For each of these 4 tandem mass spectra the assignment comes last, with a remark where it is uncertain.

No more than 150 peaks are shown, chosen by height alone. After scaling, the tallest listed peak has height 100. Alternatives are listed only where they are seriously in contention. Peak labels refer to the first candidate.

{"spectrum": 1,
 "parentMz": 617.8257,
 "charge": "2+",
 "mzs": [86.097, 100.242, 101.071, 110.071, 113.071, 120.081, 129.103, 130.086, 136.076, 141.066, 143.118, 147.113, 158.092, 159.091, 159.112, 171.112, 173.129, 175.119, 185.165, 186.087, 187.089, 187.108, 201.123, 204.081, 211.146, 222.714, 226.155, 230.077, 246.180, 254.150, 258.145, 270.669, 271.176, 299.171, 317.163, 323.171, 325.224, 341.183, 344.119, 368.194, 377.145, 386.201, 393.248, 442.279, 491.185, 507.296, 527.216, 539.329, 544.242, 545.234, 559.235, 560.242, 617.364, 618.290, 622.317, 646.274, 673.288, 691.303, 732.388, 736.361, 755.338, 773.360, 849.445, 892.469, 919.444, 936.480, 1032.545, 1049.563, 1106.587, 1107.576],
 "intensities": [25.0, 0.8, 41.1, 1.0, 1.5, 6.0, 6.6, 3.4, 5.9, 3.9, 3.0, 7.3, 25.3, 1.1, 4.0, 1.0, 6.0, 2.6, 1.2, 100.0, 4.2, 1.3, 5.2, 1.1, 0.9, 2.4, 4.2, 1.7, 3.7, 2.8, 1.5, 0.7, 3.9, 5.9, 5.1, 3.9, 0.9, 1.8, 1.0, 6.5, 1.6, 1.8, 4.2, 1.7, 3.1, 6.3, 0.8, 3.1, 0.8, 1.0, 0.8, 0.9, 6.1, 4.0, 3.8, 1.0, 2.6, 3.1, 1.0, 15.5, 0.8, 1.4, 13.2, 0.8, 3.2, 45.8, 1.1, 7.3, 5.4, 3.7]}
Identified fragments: imm L/I = 86.097, a1 = 101.071, imm F = 120.081, y1-H2O = 129.103, y1-NH3 = 130.086, GI-CO internal = 143.118, y1 = 147.113, a2 = 158.092, GI internal = 171.112, IS-CO internal = 173.129, b2 = 186.087, b2+i = 187.089, IS internal = 201.123, ND internal = 230.077, y2 = 246.180, GIS internal = 258.145, a3 = 271.176, b3 = 299.171, NDN internal = 344.119, b4-H2O = 368.194, DNF internal = 377.145, b4 = 386.201, y3 = 393.248, NDNF internal = 491.185, y4 = 507.296, y5 = 622.317, y6 = 736.361, y7 = 849.445, y8-NH3 = 919.444, y8 = 936.480, y9-NH3 = 1032.545, y9 = 1049.563, y10 = 1106.587
Peptide: [Carbamidomethyl]-AGISLNDNFVK (prob. 85%)
Theoretical neutral mass: 1233.6354 Da

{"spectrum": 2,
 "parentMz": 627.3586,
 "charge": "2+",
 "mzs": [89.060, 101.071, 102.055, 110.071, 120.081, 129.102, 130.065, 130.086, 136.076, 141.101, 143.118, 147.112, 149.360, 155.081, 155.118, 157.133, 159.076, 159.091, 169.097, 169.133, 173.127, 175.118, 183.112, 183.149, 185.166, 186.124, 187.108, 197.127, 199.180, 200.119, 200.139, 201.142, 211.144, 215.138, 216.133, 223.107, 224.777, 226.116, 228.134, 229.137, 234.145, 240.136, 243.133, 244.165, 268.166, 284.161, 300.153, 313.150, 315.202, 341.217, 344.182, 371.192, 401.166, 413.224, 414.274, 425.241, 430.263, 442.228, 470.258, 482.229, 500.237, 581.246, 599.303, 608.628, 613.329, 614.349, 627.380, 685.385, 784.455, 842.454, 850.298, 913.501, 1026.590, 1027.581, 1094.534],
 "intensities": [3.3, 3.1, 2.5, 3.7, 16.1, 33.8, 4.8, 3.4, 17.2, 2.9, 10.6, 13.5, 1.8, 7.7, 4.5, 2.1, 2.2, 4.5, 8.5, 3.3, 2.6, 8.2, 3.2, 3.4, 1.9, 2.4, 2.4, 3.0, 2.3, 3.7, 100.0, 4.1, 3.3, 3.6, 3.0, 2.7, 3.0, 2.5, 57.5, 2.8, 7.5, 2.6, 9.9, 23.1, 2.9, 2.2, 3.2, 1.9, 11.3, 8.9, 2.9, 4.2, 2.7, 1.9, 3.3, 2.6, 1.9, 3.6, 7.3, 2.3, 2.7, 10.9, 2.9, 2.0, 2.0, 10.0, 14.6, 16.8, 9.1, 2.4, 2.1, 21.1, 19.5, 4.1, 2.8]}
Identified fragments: imm E = 102.055, y1-H2O = 129.102, y1-NH3 = 130.086, AP-CO internal = 141.101, y1 = 147.112, AP internal = 169.097, a2 = 200.139, a2+i = 201.142, IE-CO internal = 215.138, b2 = 228.134, b2+i = 229.137, IE internal = 243.133, y2 = 244.165, VAP internal = 268.166, EVA internal = 300.153, y3 = 315.202, b3 = 341.217, EVAA internal = 371.192, y4 = 414.274, b4 = 470.258, y6 = 614.349, y7 = 685.385, y8 = 784.455, y9 = 913.501, y10 = 1026.590
Peptide: [Carbamidomethyl]-GLIEVAAEVAPK (prob. 70%)

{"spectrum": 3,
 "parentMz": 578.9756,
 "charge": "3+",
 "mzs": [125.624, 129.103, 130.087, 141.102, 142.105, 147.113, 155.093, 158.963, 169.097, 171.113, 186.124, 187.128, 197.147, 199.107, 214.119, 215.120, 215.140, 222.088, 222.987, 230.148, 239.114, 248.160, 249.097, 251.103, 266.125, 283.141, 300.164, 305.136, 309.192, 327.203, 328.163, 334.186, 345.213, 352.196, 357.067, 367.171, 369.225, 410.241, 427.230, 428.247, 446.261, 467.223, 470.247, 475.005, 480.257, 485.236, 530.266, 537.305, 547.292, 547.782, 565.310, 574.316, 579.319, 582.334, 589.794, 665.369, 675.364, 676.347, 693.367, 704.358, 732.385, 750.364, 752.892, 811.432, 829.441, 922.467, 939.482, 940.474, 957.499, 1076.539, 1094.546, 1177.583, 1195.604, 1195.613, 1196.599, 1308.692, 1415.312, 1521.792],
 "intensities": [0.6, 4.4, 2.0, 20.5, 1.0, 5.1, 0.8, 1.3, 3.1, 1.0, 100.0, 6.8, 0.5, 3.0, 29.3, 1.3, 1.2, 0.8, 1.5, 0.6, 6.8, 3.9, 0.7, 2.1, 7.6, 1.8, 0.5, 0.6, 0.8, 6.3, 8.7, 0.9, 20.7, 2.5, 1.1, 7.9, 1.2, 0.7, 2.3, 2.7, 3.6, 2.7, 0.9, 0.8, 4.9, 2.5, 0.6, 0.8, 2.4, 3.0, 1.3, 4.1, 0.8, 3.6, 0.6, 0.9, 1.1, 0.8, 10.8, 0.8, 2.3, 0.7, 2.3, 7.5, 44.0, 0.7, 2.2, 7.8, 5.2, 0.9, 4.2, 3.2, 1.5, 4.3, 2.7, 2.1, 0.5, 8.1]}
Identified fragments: y1-H2O = 129.103, y1-NH3 = 130.087, y1 = 147.113, TP-CO internal = 171.113, a2 = 186.124, a2+i = 187.128, TP internal = 199.107, b2 = 214.119, b2+i = 215.120, IT internal = 215.140, y2-H2O = 230.148, TH internal = 239.114, y2 = 248.160, HQ internal = 266.125, QPG internal = 283.141, a3 = 300.164, y3-H2O = 327.203, b3 = 328.163, ITH-H2O internal = 334.186, y3 = 345.213, ITH internal = 352.196, THQ internal = 367.171, b4 = 427.230, y4-H2O = 428.247, y4 = 446.261, y10-H2O²⁺ = 470.247, ITHQ internal = 480.257, PGTGAT internal = 485.236, y11²⁺ = 547.782, y6 = 574.316, y12-NH3²⁺ = 589.794, y7 = 675.364, y8 = 732.385, y15-NH3²⁺ = 752.892, y9-H2O = 811.432, y9 = 829.441, y10-H2O = 939.482, y10-NH3 = 940.474, y10 = 957.499, y11-H2O = 1076.539, y11 = 1094.546, y12-H2O = 1177.583, y12 = 1195.604, y13 = 1308.692, y15 = 1521.792
Peptide: [Carbamidomethyl]-GVNVITHQPGTGATPTK (prob. 70%)

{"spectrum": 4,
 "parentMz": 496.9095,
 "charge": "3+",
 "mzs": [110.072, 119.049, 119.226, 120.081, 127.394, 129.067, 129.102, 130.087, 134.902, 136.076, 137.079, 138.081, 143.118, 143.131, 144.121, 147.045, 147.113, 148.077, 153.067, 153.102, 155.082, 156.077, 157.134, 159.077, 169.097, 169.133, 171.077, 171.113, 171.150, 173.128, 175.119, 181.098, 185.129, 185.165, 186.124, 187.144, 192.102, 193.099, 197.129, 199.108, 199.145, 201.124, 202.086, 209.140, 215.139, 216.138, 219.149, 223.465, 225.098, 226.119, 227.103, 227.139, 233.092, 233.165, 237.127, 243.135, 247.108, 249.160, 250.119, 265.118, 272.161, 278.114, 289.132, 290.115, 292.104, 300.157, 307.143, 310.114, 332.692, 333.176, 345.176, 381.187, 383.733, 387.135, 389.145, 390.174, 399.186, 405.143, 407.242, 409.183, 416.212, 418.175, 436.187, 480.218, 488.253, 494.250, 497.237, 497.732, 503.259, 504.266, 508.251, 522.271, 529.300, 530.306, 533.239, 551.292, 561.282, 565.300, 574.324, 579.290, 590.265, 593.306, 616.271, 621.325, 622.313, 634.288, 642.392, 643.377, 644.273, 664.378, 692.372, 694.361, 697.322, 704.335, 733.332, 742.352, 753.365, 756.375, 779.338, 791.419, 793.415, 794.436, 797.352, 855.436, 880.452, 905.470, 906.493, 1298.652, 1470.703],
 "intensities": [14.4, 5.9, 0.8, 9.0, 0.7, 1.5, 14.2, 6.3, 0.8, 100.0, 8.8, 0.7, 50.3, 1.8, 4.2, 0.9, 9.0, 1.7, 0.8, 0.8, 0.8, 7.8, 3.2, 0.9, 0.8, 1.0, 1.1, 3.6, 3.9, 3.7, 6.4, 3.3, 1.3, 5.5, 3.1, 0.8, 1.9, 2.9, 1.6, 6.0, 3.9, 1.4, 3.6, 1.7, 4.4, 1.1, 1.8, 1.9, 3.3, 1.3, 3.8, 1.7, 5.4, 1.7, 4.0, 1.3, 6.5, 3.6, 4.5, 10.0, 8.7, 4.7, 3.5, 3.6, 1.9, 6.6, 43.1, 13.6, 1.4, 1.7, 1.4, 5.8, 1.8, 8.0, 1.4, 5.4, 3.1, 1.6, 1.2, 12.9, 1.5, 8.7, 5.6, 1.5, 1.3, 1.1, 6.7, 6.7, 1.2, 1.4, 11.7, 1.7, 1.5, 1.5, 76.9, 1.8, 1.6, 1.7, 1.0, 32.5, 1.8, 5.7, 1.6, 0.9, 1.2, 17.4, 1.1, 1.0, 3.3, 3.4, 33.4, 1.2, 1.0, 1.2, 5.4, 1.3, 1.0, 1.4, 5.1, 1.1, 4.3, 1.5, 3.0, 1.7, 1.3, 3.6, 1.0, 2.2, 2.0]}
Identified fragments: imm H = 110.072, y1-H2O = 129.102, y1-NH3 = 130.087, imm Y = 136.076, imm Y+i = 137.079, imm Y+2i = 138.081, VA-CO internal = 143.118, VA-CO internal+i = 144.121, y1 = 147.113, AL-CO internal = 157.134, VA internal = 171.113, VV-CO internal = 171.150, TP-H2O internal = 181.098, AL internal = 185.129, TP internal = 199.108, VV internal = 199.145, PE internal = 227.103, YT-H2O internal = 247.108, YT internal = 265.118, y2-H2O = 289.132, y2-NH3 = 290.115, b3-H2O = 292.104, y2 = 307.143, b3 = 310.114, a4 = 381.187, PEC[Carbamidomethyl] internal = 387.135, y6-H2O²⁺ = 390.174, HVVA internal = 407.242, b4 = 409.183, y3-H2O = 418.175, y3 = 436.187, b5 = 508.251, y4 = 533.239, a6 = 551.292, b6-H2O = 561.282, b6 = 579.290, y5-H2O = 616.271, y5 = 634.288, a7 = 664.378, b7 = 692.372, y6-H2O = 779.338, y6 = 797.352, b8 = 855.436, y11-H2O = 1298.652
Peptide: GDHVVALYTPEC[Carbamidomethyl]K (prob. 99%)
Theoretical neutral mass: 1487.7079 Da

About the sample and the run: Sample from Verticillium dahliae JR2. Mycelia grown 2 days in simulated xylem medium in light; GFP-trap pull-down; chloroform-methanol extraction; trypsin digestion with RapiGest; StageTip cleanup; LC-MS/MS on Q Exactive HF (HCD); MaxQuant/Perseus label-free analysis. Enzymatic digestion was performed using trypsin. The data come from Q Exactive HF. Where isotope peaks gave a fragment's charge, it was converted to its singly charged m/z.